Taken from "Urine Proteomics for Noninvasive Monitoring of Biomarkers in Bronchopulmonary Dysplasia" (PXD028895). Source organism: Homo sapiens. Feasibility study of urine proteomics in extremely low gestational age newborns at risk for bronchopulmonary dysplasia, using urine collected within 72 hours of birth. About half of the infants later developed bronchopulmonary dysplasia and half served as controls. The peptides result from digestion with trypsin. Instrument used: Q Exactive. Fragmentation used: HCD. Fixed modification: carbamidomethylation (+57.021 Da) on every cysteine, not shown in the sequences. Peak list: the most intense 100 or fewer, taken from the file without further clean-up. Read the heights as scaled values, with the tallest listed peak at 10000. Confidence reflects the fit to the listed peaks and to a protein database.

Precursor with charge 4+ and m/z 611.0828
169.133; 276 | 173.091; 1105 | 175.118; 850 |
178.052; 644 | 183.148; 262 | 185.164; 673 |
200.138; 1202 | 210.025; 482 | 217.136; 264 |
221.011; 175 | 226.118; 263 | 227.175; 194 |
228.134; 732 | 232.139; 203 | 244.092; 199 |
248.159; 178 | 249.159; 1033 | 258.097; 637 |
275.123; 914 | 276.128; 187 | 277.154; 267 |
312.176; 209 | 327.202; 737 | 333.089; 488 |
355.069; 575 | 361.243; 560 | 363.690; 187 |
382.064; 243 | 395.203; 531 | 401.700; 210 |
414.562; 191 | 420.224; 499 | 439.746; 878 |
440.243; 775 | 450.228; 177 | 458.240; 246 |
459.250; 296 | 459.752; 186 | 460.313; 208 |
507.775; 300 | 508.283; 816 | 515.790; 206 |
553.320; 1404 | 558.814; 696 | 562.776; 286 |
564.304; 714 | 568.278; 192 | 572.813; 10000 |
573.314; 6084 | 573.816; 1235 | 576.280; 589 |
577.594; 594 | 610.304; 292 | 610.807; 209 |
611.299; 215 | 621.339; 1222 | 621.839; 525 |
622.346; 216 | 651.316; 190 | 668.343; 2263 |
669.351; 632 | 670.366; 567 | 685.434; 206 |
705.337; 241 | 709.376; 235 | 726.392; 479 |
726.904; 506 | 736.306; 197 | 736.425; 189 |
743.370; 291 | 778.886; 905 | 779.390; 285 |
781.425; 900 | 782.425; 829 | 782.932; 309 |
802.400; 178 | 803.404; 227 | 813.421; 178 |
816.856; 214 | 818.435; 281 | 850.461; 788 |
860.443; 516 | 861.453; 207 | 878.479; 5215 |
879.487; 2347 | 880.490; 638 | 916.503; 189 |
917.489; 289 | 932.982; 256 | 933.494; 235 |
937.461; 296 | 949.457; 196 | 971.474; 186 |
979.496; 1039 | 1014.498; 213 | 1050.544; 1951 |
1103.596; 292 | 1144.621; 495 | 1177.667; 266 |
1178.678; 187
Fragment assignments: 175.118 (y1); 200.138 (a2); 226.118 (internal-PQ); 228.134 (b2); 312.176 (y2); 327.202 (b3); 414.562 (b12(3+)); 420.224 (internal-PPPQ); 439.746 (y7(2+)); 440.243 (y7(2+) M+1); 508.283 (y14(3+)); 553.320 (y4); 564.304 (b11-NH3(2+)); 572.813 (b11(2+)); 573.314 (b11(2+) M+1); 573.816 (b11(2+) M+2); 621.339 (b12(2+)); 621.839 (b12(2+) M+1); 622.346 (b12(2+) M+2); 651.316 (y5-NH3); 668.343 (y5); 669.351 (y5 M+1); 709.376 (b14-H2O(2+)); 781.425 (y6); 782.425 (y6 M+1); 878.479 (y7); 879.487 (y7 M+1); 880.490 (y7 M+2); 932.982 (y17(2+)); 1103.596 (y9); 1144.621 (b11)
Proposed sequence: NLVLHS(+27.99)ARPGAPPPQPLDLQHR (more likely than not)
Precursor neutral mass: 2440.302 Da